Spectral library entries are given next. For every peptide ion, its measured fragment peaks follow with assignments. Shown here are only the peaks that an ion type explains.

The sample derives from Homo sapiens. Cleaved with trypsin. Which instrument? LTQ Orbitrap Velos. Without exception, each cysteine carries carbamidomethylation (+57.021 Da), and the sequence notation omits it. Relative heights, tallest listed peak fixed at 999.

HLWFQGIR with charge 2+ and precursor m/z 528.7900
- 84.0451   32 [imm Q-NH3]
- 86.0971   189 [imm L/I]
- 101.0712   33 [imm Q]
- 110.0716   999 [imm H]
- 112.0873   23 [imm R-NH3]
- 120.0809   98 [imm F]
- 158.0922   57 [y1-NH3]
- 159.0914   51 [imm W]
- 171.1128   11 [internal-GI]
- 175.1187   135 [y1]
- 223.1549   478 [a2]
- 251.1499   302 [b2]
- 271.1768   22 [y2-NH3]
- 272.1760   11 [internal-LW-CO]
- 276.1342   27 [internal-FQ]
- 300.1701   31 [internal-LW]
- 306.1603   37 [internal-WF-CO]
- 328.1974   26 [y3-NH3]
- 333.1555   39 [internal-FQG]
- 334.1548   12 [internal-WF]
- 345.2232   23 [y3]
- 419.2167   42 [b3-H2O]
- 456.2544   34 [y4-NH3]
- 473.2821   35 [y4]
- 603.3248   11 [y5-NH3]
- 620.3535   93 [y5]
- 789.4044   13 [y6-NH3]
- 806.4294   315 [y6]
- 919.5111   132 [y7]
Match confidence: confident